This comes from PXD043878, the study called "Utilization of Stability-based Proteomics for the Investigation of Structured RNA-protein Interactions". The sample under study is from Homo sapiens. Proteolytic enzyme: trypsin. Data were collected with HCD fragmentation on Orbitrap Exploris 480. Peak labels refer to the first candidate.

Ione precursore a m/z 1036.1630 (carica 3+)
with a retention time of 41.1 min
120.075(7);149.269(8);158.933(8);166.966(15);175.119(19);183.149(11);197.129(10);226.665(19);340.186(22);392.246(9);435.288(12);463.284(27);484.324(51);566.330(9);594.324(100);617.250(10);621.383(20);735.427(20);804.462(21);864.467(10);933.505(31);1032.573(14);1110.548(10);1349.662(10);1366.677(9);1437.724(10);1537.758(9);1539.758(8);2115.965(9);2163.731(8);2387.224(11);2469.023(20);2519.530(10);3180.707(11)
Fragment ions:
175.119 → y1+
197.129 → internal PV
340.186 → internal PIE
392.246 → b1+
435.288 → a2+
463.284 → b2+
484.324 → y4+
566.330 → a3+
594.324 → b3+
621.383 → y5+
735.427 → y6+
804.462 → b5+
864.467 → y7+
933.505 → b6+
1032.573 → b7+
1537.758 → y13+
Proposed peptides:
1. (+304.21)-SAMPIEVM(+15.99)M(+15.99)NETAQQNMENHPVIR (confidence 0.90)
Modifications: a TMTpro tag on the N-terminus, oxidation on M8 and oxidation on M9 | Elemental formula: C122[13C]7H213N35[15N]2O43S4 | Matched intensity: 66% | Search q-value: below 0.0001 | Protein: Cleavage stimulation factor subunit 1 (CSTF1, Q05048) | Position in protein: 144-167 | Neutral mass: 3105.467 Da | Order not shown by the fragments: P4-I5, M8-E11, T12-M17, P21-I23